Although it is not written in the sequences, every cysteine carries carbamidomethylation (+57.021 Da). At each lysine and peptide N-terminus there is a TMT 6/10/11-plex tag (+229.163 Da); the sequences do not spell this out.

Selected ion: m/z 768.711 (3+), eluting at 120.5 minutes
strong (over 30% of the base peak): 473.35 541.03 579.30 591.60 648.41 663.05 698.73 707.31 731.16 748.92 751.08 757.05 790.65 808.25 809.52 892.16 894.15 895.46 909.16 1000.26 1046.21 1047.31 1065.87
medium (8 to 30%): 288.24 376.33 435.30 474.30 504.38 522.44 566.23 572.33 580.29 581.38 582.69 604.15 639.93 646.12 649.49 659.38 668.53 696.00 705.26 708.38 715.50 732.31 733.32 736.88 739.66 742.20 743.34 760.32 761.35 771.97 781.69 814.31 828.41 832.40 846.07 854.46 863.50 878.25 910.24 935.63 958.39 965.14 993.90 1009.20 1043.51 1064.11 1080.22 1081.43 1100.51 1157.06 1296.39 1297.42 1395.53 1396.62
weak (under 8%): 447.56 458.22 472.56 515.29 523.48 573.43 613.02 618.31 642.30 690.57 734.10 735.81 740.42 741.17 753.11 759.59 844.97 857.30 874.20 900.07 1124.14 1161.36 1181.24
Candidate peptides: {"EQMIYWTDVTTQGSM(ox)IR": "near certain"}
Formula: C97[13C]4H159N24[15N]O32S2
Intensity explained: 39%
Bonds covered: 13 of 16
From protein: Prolow-density lipoprotein receptor-related protein 1 (LRP1, Q07954)
Location: 3068-3084
Organism: Homo sapiens
Measured neutral mass: 2303.111 Da
Order not shown by the fragments: E1-M3, T7-D8
Fragment matches: 288.24: y2 | 435.30: y3 | 579.30: y5 | 580.29: y5 iso1 | 613.02: y11^2 | 618.31: b3 | 698.73: b9^2 | 707.31: y6 | 708.38: y6 iso1 | 731.16: b4 | 732.31: b4 iso1 | 748.92: b10^2 | 808.25: y7 | 854.46: b12-H2O^2 | 863.50: b12^2 | 892.16: b13^2 | 894.15: b5 | 909.16: y15^2 or y8 | 935.63: b14^2 | 1009.20: b15^2 | 1065.87: b16^2 | 1080.22: b6 | 1296.39: b8 | 1297.42: b8 iso1 | 1395.53: b9 | 1396.62: b9 iso1

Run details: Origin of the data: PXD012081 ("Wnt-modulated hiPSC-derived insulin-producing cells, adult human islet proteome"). Sample source (organism): Homo sapiens. Recorded for this sample: run type: fraction series; material: hiPSC-derived pancreatic endocrine cells and adult pancreatic islets (mixed in TMT pool); extract: basic pH reversed-phase peptide fraction. Enzyme: trypsin. Setup: Orbitrap Fusion, CID. MS2 resolution: low (0.5 m/z tolerance).